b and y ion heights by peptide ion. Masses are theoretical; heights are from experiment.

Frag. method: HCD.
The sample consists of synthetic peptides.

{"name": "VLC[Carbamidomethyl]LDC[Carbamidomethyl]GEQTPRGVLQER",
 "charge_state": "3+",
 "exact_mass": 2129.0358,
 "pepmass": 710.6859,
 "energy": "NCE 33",
 "mz_values": [175.119, 213.160, 304.162, 373.190, 432.220, 477.778, 528.301, 545.304, 592.331, 656.852, 685.363, 701.394, 765.378, 822.892, 879.434, 913.948, 959.449, 1015.991],
 "intensity_values": [18, 19, 1, 18, 2, 9, 4, 3, 14, 5, 26, 6, 93, 100, 64, 2, 75, 6],
 "assignment": ["y1", "b2", "y2", "b3", "y3", "y8²⁺", "y9²⁺", "y4", "y10²⁺", "y11²⁺", "y12²⁺", "y6", "y13²⁺", "y14²⁺", "y15²⁺", "b16²⁺", "y16²⁺", "y17²⁺"]}

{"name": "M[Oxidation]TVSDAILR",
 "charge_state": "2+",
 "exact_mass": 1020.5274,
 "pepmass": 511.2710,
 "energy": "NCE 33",
 "mz_values": [175.119, 249.090, 288.203, 348.159, 401.287, 472.324, 587.351, 674.383, 773.452, 874.499],
 "intensity_values": [17, 23, 9, 10, 7, 26, 18, 100, 50, 15],
 "assignment": ["y1", "b2", "y2", "b3", "y3", "y4", "y5", "y6", "y7", "y8"]}

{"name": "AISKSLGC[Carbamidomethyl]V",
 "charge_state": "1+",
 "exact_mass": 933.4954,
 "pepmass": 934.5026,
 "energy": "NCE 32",
 "mz_values": [185.128, 272.160, 278.117, 335.138, 400.255, 448.222, 487.287, 535.254, 600.372, 657.393, 663.349, 750.381, 817.424, 863.466],
 "intensity_values": [26, 27, 18, 16, 45, 5, 100, 20, 66, 42, 67, 100, 36, 7],
 "assignment": ["b2", "b3", "y2", "y3", "b4", "y4", "b5", "y5", "b6", "b7", "y6", "y7", "b8", "y8"]}

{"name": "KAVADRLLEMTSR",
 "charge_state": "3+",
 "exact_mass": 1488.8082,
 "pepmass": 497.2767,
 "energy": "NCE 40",
 "mz_values": [175.119, 200.139, 243.140, 262.151, 363.199, 485.272, 494.239, 503.279, 560.793, 596.311, 623.282, 645.845, 681.364, 736.366, 849.450],
 "intensity_values": [52, 4, 3, 4, 5, 1, 18, 29, 5, 27, 13, 53, 100, 13, 14],
 "assignment": ["y1", "b2", "b5²⁺", "y2", "y3", "b5", "y4", "y8²⁺", "y9²⁺", "y10²⁺", "y5", "y11²⁺", "y12²⁺", "y6", "y7"]}

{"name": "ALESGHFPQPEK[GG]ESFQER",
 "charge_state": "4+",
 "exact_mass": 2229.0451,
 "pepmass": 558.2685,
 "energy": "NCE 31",
 "mz_values": [175.119, 185.128, 304.162, 314.171, 432.220, 484.235, 519.254, 579.289, 583.775, 591.617, 595.283, 610.624, 632.302, 639.634, 666.321, 682.649, 720.343, 742.352, 744.857, 795.363, 818.392, 915.432, 958.948, 967.463, 1037.501, 1166.544, 1263.596],
 "intensity_values": [9, 38, 5, 4, 12, 2, 15, 16, 2, 5, 3, 1, 100, 12, 47, 17, 3, 3, 18, 49, 9, 3, 2, 2, 22, 6, 13],
 "assignment": ["y1", "b2", "y2", "b3", "y3", "b9²⁺", "y7²⁺", "y4", "y8²⁺", "y13³⁺", "b6", "y14³⁺", "y9²⁺", "y15³⁺", "y5", "y16³⁺", "y17³⁺", "b7", "y11²⁺", "y6", "y12²⁺", "y14²⁺", "y15²⁺", "b9", "y7", "y8", "y9"]}

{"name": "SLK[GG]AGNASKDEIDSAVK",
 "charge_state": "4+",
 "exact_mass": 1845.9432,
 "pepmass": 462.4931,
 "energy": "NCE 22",
 "mz_values": [147.113, 201.123, 202.629, 222.134, 246.181, 257.653, 260.142, 286.164, 316.684, 317.218, 343.185, 378.704, 388.203, 404.250, 405.870, 426.217, 443.261, 445.225, 468.904, 502.767, 514.298, 519.277, 543.781, 546.283, 549.616, 571.320, 581.801, 587.311, 608.302, 632.361, 638.823, 664.844, 667.333, 685.363, 702.852, 722.357, 761.404, 876.431],
 "intensity_values": [6, 20, 2, 6, 4, 3, 3, 3, 2, 4, 3, 2, 2, 20, 1, 3, 11, 1, 2, 3, 3, 42, 2, 29, 100, 4, 37, 5, 30, 4, 21, 2, 22, 3, 14, 3, 1, 6],
 "assignment": ["y1", "b2", "y4²⁺", "b3²⁺", "y2", "b4²⁺", "y5²⁺", "b5²⁺", "y6²⁺", "y3", "b6²⁺", "b7²⁺", "y11³⁺", "y4", "b11³⁺", "y12³⁺", "b3", "y13³⁺", "y14³⁺", "y9²⁺", "b4", "y5", "b10²⁺", "y10²⁺", "y15³⁺", "b5", "y11²⁺", "y16³⁺", "b11²⁺", "y6", "y12²⁺", "b12²⁺", "y13²⁺", "b6", "y14²⁺", "b13²⁺", "y7", "y8"]}

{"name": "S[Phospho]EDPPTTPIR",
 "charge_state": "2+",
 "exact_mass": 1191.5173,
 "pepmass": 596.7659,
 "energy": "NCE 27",
 "mz_values": [175.119, 297.048, 342.706, 385.256, 391.232, 412.075, 448.745, 486.303, 587.351, 684.404, 781.457, 896.484],
 "intensity_values": [1, 2, 4, 7, 100, 3, 2, 3, 2, 14, 27, 3],
 "assignment": ["y1", "b2", "y6²⁺", "y3", "y7²⁺", "b3", "y8²⁺", "y4", "y5", "y6", "y7", "y8"]}

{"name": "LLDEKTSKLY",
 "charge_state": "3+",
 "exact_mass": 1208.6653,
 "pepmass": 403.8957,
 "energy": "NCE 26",
 "mz_values": [182.081, 227.175, 295.165, 306.174, 342.202, 370.221, 423.260, 434.742, 458.261, 492.256, 510.292, 548.798, 611.340, 739.435, 868.477, 915.515, 983.504],
 "intensity_values": [25, 11, 11, 1, 5, 6, 2, 21, 12, 80, 6, 100, 14, 7, 4, 5, 3],
 "assignment": ["y1", "b2", "y2", "y5²⁺", "b3", "y6²⁺", "y3", "y7²⁺", "b8²⁺", "y8²⁺", "y4", "y9²⁺", "y5", "y6", "y7", "b8", "y8"]}